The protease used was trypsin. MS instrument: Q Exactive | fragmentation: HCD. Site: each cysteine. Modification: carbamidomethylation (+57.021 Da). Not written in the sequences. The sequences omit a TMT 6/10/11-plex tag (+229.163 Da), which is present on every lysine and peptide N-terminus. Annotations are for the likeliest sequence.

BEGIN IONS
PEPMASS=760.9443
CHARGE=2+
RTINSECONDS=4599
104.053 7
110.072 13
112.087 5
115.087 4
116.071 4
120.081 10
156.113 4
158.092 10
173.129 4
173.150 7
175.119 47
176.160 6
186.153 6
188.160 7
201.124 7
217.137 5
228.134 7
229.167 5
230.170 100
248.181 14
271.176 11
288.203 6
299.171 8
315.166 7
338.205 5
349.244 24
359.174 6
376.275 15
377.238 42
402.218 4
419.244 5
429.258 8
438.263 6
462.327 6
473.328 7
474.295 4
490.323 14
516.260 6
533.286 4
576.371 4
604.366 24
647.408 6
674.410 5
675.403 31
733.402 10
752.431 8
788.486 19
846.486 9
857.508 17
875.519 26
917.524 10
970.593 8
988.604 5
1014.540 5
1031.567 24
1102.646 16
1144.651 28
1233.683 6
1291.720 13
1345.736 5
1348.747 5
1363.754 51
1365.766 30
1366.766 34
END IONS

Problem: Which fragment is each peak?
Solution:
ion	m/z
whole tag	230.170
y1	175.119
b1	377.238
b4	675.403
y10	1144.651
b6	875.519
b3	604.366
a1	349.244
y9	1031.567
b5	788.486
b6-H2O	857.508
b8	1102.646
b2	490.323
y2-NH3	271.176
y1-NH3	158.092
y8	917.524
imm. F	120.081
y6	733.402
y7	846.486
prec-NH3 2+	752.431
b7-H2O	970.593
int LNA	299.171
int LN	228.134
imm. M	104.053
int LS	201.124
int SLN	315.166
y4-NH3	516.260
a2	462.327
a4	647.408
y2	288.203
b9	1233.683
int LNM	359.174
y9-NH3	1014.540
y3	419.244
imm. R-NH3	112.087
b7	988.604
y3-NH3	402.218
y4	533.286
int LS-CO	173.129
a3	576.371

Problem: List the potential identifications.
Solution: FLNALSLNMIR
Probability: 0.99

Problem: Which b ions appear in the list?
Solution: b1, b2, b3, b4, b5, b6, b7, b8 and b9.

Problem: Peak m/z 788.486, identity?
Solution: The ion b5 accounts for m/z 788.486: the first 5 residues (FLNAL), charge 1+.

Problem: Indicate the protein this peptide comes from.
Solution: 3-hydroxyisobutyryl-CoA hydrolase, mitochondrial (Hibch, Q8QZS1), residues 55 to 65.

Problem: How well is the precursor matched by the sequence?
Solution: Calculated m/z 760.9447 implies an error of -0.5 ppm.